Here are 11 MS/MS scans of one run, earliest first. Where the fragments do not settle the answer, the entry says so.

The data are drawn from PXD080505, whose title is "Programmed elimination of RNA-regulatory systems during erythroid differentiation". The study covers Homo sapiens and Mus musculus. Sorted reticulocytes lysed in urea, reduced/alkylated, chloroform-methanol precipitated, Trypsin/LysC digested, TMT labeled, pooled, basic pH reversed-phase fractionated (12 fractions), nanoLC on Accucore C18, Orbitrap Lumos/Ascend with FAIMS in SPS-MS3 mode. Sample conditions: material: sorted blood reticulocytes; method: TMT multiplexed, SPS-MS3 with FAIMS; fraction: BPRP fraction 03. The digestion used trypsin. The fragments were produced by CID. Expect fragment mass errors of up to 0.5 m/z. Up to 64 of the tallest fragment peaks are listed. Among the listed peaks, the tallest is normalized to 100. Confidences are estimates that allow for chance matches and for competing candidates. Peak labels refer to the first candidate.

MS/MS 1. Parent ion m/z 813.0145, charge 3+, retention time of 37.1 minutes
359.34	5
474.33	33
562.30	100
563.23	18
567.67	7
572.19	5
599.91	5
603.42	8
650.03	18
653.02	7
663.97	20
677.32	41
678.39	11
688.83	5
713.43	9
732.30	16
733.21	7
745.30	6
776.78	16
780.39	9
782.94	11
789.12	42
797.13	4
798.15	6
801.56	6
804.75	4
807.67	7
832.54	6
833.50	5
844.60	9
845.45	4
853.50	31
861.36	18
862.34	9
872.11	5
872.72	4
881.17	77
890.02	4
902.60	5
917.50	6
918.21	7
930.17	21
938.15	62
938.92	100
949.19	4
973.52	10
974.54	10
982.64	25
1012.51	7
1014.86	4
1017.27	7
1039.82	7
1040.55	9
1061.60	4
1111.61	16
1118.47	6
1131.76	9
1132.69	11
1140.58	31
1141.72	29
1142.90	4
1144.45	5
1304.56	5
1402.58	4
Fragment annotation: b1 at 359.34, b2 at 474.33, y5 at 562.30, y5 isotope at 563.23, b3 at 603.42, b9^2+ at 663.97, y6 at 677.32, y6 isotope at 678.39, y12^2+ at 688.83, b10^2+ at 713.43, b4 at 732.30, b4 isotope at 733.21, y13^2+ at 745.30, y14^2+ at 789.12, y15-H2O^2+ at 844.60, y15^2+ at 853.50, b5 at 861.36, b5 isotope at 862.34, b13^2+ at 881.17, b14^2+ at 938.15, y17-H2O^2+ at 973.52, y17^2+ at 982.64, y9 at 1012.51, b7 at 1061.60, y10 at 1111.61
Peptide candidates:
1) (+229.16)-EDEEESLNEVGYDDIGGC(+57.02)R + a sodium ion in place of a proton (+21.982 Da) (site open) - 90%

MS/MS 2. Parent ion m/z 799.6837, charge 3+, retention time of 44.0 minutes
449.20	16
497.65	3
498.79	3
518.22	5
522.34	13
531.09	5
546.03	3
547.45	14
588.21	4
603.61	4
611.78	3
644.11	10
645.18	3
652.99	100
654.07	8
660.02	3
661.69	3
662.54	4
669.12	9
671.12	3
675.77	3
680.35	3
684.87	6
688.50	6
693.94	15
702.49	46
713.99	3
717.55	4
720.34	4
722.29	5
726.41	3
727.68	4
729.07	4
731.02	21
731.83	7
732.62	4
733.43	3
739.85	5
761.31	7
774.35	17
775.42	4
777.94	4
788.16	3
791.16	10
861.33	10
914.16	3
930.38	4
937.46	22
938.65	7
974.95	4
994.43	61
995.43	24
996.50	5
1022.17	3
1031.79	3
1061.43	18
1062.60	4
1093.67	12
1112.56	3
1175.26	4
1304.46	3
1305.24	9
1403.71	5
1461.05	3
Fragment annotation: y4 at 449.20, y9^2+ at 497.65, y10^2+ at 547.45, y11^2+ at 611.78, b9-H2O^2+ at 644.11, b9^2+ at 652.99, y12^2+ at 669.12, b10^2+ at 702.49, b11^2+ at 731.02, y7 at 774.35, y7 isotope at 775.42, b5 at 861.33, b6-H2O at 930.38, y8 at 937.46, y8 isotope at 938.65, b15^2+ at 974.95, y9 at 994.43, y9 isotope at 995.43, b7 at 1061.43, b7 isotope at 1062.60, y10 at 1093.67, b9 at 1304.46, b10 at 1403.71
Peptide candidates:
1) (+229.16)-EDEEESLNEVGYD(-18.01)DIGGC(+57.02)R - 55%
2) (+229.16)-EDEEESLNEVGYDD(-18.01)IGGC(+57.02)R - 35%

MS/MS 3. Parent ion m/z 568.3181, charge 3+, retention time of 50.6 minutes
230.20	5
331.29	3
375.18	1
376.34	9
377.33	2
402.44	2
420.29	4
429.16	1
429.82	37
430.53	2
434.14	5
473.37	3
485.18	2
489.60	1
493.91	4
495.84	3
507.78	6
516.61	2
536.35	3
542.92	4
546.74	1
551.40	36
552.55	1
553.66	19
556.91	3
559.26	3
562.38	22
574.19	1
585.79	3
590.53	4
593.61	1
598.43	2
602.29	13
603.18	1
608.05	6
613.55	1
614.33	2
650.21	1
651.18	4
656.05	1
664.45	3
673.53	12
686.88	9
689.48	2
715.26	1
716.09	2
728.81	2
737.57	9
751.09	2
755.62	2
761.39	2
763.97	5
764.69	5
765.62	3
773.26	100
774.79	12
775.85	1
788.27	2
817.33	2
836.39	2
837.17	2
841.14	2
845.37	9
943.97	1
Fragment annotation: b1 at 331.29, y1 at 376.34, y1 isotope at 377.33, b2 at 402.44, b3 at 473.37, b7^2+ at 507.78, y7^2+ at 551.40, parent-H2O^3+ at 562.38, y3 at 590.53, b4 at 602.29, b4 isotope at 603.18, b10^2+ at 664.45, y10^2+ at 686.88, y4 at 689.48
Peptide candidates:
1) (+229.16)-TAAENEFVTLK(+229.16) + a sodium ion in place of a proton (+21.982 Da) (site open) - 90%

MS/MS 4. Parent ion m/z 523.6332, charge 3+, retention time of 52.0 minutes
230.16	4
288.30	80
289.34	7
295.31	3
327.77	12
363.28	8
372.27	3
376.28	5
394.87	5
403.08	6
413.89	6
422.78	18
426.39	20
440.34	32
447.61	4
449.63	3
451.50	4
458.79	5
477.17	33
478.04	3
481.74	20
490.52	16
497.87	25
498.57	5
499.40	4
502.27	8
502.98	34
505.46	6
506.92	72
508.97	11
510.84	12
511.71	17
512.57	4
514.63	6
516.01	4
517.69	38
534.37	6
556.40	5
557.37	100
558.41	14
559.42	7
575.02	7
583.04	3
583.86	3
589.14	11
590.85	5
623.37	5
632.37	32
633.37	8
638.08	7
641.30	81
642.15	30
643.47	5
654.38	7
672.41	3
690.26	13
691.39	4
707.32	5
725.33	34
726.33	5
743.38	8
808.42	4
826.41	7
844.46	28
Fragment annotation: y2 at 288.30, y6-H2O^2+ or b4^2+ at 327.77, y7^2+ at 372.27, y3 at 403.08, y8^2+ at 422.78, b7-H2O^2+ at 440.34, b8-H2O^2+ at 481.74, y10-H2O^2+ at 497.87, y4 at 502.27, y10^2+ at 506.92, parent-H2O^3+ at 517.69, b3 at 557.37, b3 isotope at 558.41, y5 at 589.14, b11-H2O^2+ at 632.37, b11^2+ at 641.30, y6 at 672.41, b5 at 725.33, b5 isotope at 726.33, y7 at 743.38, y8 at 844.46
Peptide candidates:
1) (+229.16)-VIDPATAT(-18.01)SVDLR - 30%
2) (+229.16)-VIDPAT(-18.01)ATSVDLR - 15%
3) none of these - 55%

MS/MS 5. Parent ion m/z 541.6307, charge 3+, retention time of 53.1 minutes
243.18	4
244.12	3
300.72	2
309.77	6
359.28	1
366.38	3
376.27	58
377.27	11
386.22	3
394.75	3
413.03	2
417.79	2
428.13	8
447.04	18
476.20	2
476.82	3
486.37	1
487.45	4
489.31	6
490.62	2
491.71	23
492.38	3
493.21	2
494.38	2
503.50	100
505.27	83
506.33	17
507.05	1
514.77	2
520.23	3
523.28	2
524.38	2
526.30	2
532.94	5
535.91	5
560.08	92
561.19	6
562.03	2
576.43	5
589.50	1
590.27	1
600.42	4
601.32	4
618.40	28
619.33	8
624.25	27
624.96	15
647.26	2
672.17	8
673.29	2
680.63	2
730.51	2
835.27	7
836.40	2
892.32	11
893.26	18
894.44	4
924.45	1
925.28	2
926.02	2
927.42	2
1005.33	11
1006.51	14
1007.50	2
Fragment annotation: y3^2+ at 309.77, y1 at 376.27, y1 isotope at 377.27, y5^2+ at 394.75, b8^2+ at 447.04, y6^2+ at 476.20, b9^2+ at 503.50, y2 at 505.27, y2 isotope at 506.33, b10^2+ at 560.08, y3-H2O at 600.42, y3 at 618.40, y3 isotope at 619.33, b11^2+ at 624.25, b6 at 672.17, b6 isotope at 673.29, b7 at 835.27, b7 isotope at 836.40, b8 at 892.32, b9 at 1005.33
Peptide candidates:
1) C(+57.02)QQLAAYGILEK(+229.16) - 99%
Precursor mass error: +0.1 ppm
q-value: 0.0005
Residues the ladder does not order: C1-A6

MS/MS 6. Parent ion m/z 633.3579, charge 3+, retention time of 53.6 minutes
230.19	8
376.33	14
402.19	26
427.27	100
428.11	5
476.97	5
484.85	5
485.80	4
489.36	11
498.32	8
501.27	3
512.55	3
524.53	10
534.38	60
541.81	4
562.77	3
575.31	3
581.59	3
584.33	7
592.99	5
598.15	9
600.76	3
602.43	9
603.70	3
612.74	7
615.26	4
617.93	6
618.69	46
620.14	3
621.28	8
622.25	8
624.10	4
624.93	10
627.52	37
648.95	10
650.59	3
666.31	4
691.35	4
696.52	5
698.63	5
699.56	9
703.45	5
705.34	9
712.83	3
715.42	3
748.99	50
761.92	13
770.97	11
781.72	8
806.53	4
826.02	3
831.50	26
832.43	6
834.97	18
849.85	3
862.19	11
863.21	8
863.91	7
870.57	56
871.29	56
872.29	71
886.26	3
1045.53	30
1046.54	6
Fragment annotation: y1 at 376.33, b2 at 402.19, y7^2+ at 484.85, y2 at 489.36, b3 at 501.27, b8^2+ at 534.38, y8^2+ at 541.81, b9^2+ at 562.77, b10^2+ at 598.15, y3 at 602.43, parent-H2O^3+ at 627.52, b11^2+ or y10^2+ at 648.95, y11^2+ at 699.56, y4 at 703.45, b12^2+ at 705.34, b5 at 715.42, y12^2+ at 748.99, b13^2+ at 761.92, y13^2+ at 806.53, y6 at 831.50, y6 isotope at 832.43
Peptide candidates:
1) (+229.16)-GDVTITNDGATILK(+229.16) with a sodium ion in place of a proton (+21.982 Da); the site is not settled - 90%

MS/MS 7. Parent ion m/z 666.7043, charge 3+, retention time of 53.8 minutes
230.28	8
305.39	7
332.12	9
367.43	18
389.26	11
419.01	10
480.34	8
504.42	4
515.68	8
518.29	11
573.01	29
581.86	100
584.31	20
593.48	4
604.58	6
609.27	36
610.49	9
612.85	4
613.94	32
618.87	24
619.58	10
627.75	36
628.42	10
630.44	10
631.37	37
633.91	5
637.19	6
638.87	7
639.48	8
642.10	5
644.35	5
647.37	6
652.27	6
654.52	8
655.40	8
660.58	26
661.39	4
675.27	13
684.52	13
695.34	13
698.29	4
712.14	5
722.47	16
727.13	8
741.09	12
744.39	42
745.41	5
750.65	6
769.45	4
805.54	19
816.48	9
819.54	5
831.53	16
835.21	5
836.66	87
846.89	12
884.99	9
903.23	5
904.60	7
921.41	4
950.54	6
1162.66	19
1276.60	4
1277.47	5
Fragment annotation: b3^2+ at 305.39, y3 at 389.26, b5^2+ or b9^3+ at 419.01, b2 at 480.34, b7^2+ at 515.68, y4 at 518.29, y10-H2O^2+ at 573.01, y10^2+ at 581.86, b8^2+ at 584.31, b3 at 609.27, b9-H2O^2+ at 618.87, b9^2+ at 627.75, y5 at 631.37, y11^2+ at 638.87, b10^2+ at 684.52, y12^2+ at 695.34, b4 at 722.47, b11^2+ at 741.09, y6 at 744.39, y6 isotope at 745.41, b12^2+ at 805.54, y14^2+ at 816.48, b5-NH3 at 819.54, y7 at 831.53, b5 at 836.66, b13-H2O^2+ at 846.89, y8-H2O at 950.54, y10 at 1162.66, y11 at 1276.60
Peptide candidates:
1) (+229.16)-HLEINPD(-18.01)HSIIETLR - 85%
2) none of these - 15%
Precursor mass error: +0.7 ppm
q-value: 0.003
Residues the ladder does not order: P6-D7, T13-R15

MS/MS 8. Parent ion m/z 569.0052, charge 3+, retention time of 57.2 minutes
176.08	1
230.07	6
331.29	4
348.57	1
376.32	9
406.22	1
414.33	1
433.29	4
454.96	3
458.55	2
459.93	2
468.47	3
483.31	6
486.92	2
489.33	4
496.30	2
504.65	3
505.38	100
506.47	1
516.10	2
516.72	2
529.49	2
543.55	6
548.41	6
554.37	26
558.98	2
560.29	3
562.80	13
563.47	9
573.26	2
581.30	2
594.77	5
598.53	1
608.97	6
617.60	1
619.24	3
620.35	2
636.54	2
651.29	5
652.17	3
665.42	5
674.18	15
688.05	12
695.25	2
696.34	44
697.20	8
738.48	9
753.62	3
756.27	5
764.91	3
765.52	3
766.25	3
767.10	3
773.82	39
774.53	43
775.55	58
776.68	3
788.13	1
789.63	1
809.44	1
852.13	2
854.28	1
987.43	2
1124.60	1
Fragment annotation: none made
Peptide candidates: no peptide assigned

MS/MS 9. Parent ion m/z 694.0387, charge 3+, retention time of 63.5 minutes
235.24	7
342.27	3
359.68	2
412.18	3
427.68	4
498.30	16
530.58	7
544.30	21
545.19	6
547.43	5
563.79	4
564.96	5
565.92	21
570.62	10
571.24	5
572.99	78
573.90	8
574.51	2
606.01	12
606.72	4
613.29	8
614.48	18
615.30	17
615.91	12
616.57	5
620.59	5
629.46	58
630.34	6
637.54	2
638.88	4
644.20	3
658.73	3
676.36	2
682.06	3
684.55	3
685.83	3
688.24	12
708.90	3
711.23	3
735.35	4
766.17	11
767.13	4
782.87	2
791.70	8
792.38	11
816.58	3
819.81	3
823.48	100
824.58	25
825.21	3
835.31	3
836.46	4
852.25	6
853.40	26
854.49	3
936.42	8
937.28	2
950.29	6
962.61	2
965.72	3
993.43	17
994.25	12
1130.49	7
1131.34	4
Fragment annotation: y4 at 498.30, b8^2+ at 544.30, y10^2+ at 565.92, b9^2+ at 572.99, y5 at 613.29, y11^2+ at 614.48, b10^2+ at 629.46, parent-H2O^3+ at 688.24, b5 at 766.17, b5 isotope at 767.13, b13^2+ at 792.38, y7 at 823.48, y7 isotope at 824.58, b6-H2O at 835.31, b6 at 853.40, b6 isotope at 854.49, y8 at 936.42, y8 isotope at 937.28, b7 at 950.29, y9 at 993.43, y9 isotope at 994.25, y10 at 1130.49, y10 isotope at 1131.34
Peptide candidates:
1) (+229.16)-GTSYQSPHGIPIDLLD(-18.01)R - 75%
2) none of these - 25%

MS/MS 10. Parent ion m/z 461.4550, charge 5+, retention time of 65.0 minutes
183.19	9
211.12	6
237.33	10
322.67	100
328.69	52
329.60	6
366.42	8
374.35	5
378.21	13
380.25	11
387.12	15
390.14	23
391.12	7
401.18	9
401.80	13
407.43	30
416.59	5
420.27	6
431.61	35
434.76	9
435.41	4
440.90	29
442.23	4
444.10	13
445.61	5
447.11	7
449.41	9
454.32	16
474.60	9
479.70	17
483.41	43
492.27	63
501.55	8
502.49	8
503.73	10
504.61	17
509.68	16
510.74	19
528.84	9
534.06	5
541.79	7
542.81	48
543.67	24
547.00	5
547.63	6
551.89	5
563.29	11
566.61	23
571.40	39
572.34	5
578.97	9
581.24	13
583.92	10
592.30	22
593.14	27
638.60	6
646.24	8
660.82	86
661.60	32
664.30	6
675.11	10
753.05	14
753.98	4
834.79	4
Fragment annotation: none made
Peptide candidates: unknown

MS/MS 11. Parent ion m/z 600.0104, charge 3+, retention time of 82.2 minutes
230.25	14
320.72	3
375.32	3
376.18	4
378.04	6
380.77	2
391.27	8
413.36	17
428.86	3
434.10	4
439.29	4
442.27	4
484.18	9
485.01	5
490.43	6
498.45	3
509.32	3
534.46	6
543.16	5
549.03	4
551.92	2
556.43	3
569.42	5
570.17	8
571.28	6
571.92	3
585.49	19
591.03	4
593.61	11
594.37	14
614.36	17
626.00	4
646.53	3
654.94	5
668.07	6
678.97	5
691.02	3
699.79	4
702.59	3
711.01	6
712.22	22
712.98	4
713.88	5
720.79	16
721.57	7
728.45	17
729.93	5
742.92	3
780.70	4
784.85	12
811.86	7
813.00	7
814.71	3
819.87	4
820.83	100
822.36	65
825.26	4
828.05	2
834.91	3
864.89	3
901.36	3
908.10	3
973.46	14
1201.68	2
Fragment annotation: none made
Peptide candidates: unknown